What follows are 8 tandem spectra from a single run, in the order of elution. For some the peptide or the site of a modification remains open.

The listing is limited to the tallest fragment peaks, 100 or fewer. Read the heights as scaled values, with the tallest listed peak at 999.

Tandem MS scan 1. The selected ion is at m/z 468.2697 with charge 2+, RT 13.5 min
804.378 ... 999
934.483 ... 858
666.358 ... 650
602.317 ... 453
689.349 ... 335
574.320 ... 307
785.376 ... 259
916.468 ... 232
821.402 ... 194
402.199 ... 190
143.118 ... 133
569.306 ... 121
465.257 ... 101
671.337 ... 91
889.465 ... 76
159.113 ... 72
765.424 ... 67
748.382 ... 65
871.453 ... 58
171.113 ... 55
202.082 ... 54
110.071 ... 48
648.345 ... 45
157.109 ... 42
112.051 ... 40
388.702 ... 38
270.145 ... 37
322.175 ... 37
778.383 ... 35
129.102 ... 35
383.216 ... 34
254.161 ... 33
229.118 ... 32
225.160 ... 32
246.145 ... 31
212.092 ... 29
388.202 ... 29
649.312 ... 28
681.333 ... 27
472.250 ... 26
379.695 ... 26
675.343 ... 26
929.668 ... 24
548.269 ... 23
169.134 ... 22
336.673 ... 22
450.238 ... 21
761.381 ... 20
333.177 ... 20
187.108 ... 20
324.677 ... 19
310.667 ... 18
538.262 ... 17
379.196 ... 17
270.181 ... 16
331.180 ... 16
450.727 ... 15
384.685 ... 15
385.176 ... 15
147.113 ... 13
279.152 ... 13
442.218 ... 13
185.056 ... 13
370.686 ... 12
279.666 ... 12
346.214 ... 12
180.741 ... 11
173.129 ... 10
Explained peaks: 147.113 y1 +K, 472.250 y4 +SHT, 569.306 y5 +P, 666.358 y6 +P, 765.424 y7 +V, 383.216 y7++, 171.113 b2 +AV, 270.181 b3 +V, 129.102 y1-H2O, 648.345 y6-H2O, 324.677 y6-H2O++, 143.118 a2, 110.071 immonium H
Candidate: AVVPPSHTK 0.90
Chemical formula: C42H70N12O12 | Share of listed intensity explained: 19% | Measured neutral mass: 934.525 Da
Probably mixed in: RPPGGHSNL (2+, m/z 467.75): 246.145 y2, 254.161 b2, 333.177 y3, 465.257 b5, 602.317 b6, 681.333 y7, 689.349 b7, 778.383 y8

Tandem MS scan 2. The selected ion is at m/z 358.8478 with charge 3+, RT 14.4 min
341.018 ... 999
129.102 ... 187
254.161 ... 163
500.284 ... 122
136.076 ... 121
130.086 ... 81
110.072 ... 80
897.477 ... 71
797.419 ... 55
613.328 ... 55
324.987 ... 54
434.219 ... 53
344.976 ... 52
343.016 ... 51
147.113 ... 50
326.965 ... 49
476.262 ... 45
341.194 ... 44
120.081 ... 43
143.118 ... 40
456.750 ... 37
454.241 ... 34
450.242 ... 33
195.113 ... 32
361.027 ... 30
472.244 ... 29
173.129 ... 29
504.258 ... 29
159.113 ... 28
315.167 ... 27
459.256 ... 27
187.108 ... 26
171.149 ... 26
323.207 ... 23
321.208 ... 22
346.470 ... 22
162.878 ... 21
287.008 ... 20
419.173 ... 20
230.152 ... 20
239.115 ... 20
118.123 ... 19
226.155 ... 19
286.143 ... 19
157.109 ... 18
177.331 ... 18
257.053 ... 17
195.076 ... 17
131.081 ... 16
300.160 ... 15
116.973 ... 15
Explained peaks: 434.219 y3 +RQM, 286.143 y4++ +H, 254.161 b2 +RP, 341.194 b3 +S, 504.258 b4 +Y, 797.419 b6 +HR, 454.241 b7-H2O++, 476.262 a4, 110.072 immonium H, 136.076 immonium Y
Candidate: RPSYHRQM 0.90
Chemical formula: C45H71N17O12S | Share of listed intensity explained: 20% | Measured neutral mass: 1073.522 Da

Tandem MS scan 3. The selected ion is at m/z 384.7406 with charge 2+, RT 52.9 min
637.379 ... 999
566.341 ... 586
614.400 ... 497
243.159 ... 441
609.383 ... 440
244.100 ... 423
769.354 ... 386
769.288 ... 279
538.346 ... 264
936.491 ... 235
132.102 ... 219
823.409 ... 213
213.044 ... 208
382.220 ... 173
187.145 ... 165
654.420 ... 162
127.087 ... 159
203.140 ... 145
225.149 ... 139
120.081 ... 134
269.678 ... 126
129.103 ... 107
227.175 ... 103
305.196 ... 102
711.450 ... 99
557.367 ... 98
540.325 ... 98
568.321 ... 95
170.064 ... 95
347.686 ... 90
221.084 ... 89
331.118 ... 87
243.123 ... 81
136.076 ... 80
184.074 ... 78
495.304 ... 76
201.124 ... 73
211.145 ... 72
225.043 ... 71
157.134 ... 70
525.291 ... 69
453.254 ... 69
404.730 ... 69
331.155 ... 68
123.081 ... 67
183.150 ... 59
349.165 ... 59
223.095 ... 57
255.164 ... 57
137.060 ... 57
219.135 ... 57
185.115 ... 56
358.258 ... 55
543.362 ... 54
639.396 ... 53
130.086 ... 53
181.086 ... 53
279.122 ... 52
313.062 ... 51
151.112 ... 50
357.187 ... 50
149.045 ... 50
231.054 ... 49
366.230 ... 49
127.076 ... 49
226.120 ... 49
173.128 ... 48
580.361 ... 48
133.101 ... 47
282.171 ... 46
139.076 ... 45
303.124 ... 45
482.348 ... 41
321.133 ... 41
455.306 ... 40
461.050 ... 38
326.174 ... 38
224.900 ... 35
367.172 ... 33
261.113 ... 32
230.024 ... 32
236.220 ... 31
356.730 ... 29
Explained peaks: 132.102 y1 +L, 203.140 y2 +A, 543.362 y5 +RLA, 614.400 y6 +A, 711.450 y7 +P, 226.120 b3 +GPA, 382.220 b4 +R, 495.304 b5 +L, 566.341 b6 +A, 637.379 b7 +A, 127.087 a2, 538.346 a6, 609.383 a7, 580.361 int PARLAA
Candidate: GPARLAAL 0.95
Chemical formula: C34H61N11O9 | Share of listed intensity explained: 37% | Measured neutral mass: 767.467 Da

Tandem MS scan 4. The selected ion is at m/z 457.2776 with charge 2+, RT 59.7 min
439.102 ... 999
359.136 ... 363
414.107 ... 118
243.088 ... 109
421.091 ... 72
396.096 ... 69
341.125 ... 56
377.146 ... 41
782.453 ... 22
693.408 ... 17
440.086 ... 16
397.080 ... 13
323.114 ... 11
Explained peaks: no ion series assigned
Candidate: none found
Measured neutral mass: 912.541 Da

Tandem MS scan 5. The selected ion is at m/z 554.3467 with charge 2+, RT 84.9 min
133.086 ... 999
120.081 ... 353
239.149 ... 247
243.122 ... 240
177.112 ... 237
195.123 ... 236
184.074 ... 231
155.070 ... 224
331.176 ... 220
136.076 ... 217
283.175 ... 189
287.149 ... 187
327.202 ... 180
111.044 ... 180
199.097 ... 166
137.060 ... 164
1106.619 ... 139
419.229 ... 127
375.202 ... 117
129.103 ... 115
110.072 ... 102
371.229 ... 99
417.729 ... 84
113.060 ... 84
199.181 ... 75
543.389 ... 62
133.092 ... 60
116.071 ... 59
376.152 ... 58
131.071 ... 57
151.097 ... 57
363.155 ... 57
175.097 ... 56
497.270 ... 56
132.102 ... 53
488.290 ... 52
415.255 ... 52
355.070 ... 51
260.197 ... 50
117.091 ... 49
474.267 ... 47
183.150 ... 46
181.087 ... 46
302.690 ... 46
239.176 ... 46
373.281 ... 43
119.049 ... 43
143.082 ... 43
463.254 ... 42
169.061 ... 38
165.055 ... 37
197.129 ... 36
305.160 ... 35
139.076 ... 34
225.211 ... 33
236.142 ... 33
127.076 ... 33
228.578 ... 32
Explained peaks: no ion series assigned
Candidate: no confident match
Measured neutral mass: 1106.679 Da

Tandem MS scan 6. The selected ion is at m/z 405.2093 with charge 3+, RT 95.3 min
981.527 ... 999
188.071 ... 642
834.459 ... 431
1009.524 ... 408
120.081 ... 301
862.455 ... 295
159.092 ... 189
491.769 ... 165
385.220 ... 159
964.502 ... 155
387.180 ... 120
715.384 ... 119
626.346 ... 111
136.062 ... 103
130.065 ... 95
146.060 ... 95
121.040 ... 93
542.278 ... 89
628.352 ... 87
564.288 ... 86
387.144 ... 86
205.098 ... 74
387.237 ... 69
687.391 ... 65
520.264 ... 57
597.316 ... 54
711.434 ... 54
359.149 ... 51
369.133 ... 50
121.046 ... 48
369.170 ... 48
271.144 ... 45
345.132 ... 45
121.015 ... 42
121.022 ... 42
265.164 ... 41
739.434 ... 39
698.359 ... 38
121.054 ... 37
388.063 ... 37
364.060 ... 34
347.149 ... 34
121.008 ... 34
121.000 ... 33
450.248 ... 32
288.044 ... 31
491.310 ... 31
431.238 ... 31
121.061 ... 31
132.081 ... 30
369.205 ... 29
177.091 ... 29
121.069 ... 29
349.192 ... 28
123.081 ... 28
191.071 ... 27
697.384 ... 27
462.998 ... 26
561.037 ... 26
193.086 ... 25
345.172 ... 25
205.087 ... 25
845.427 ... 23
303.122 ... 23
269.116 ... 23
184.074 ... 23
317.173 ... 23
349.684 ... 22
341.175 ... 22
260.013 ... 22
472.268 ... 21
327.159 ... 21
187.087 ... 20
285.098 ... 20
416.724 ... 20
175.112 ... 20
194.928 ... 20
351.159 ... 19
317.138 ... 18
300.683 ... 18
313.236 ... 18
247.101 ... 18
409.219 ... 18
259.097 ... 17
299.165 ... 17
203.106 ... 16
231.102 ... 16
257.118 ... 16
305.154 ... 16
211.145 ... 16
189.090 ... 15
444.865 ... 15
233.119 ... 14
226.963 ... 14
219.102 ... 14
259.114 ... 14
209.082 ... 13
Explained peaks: 205.098 y1 +W, 385.220 b3 +RLD, 628.352 b5 +SR, 715.384 b6 +S, 862.455 b7 +F, 1009.524 b8 +F, 187.087 y1-H2O, 698.359 b6-NH3, 349.192 b6-H2O++, 349.684 b6-NH3++, 845.427 b7-NH3, 687.391 a6, 834.459 a7, 981.527 a8, 120.081 immonium F, 159.092 immonium W
Candidate: RLDSRSFFW 0.90
Chemical formula: C57H80N16O14 | Share of listed intensity explained: 46% | Measured neutral mass: 1212.606 Da

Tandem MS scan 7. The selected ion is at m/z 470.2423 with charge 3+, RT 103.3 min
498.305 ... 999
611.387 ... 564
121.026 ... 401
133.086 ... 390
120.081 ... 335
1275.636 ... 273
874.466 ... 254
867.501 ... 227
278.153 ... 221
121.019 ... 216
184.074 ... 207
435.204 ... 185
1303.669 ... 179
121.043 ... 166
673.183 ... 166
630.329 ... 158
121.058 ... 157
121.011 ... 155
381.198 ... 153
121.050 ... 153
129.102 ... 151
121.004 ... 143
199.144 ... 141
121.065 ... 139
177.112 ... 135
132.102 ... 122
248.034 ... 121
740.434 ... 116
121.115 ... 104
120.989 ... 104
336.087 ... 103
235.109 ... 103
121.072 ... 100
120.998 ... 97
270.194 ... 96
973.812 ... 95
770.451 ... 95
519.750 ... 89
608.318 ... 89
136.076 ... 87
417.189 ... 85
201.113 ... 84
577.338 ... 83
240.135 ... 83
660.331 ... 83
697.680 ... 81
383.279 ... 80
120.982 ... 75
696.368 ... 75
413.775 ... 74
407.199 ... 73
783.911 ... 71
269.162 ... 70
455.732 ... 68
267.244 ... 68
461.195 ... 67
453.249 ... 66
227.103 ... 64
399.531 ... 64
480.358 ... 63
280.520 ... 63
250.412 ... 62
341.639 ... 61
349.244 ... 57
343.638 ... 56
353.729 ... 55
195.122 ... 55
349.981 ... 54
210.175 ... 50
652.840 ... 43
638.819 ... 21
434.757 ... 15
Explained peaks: 278.153 y2 +KM, 407.199 y3 +E, 270.194 b2 +RI, 383.279 b3 +L, 498.305 b4 +D, 611.387 b5 +L, 740.434 b6 +E, 630.329 b10++, 120.081 immonium F
Candidate: RILDLEDFEKM 0.98
Chemical formula: C62H101N15O20S | Share of listed intensity explained: 27% | Measured neutral mass: 1407.705 Da

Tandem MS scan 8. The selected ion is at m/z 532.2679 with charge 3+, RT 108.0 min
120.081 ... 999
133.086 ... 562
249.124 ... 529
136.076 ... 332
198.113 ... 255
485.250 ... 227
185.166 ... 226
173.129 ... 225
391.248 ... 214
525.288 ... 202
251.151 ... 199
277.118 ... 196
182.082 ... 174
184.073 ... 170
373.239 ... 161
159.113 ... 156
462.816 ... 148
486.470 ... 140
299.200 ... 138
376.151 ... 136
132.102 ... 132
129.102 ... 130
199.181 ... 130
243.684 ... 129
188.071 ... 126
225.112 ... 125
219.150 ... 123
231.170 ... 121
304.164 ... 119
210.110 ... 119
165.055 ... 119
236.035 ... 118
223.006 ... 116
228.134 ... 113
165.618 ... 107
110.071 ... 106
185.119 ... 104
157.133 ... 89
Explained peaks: no ion series assigned
Candidate: no confident match
Measured neutral mass: 1593.782 Da

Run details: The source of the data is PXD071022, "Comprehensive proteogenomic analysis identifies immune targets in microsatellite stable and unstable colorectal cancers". The sample analysed here came from Homo sapiens. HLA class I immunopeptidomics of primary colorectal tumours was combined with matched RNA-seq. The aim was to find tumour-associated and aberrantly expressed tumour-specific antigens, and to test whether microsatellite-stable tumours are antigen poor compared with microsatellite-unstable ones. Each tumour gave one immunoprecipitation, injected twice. Recorded for this sample: material: primary tumor tissue (colon); clinical group: gastrointestinal stromal tumor; extract: HLA class I peptides (W6/32 immunoprecipitation). The samples were not digested with a protease. MS/MS acquired on Orbitrap Ascend.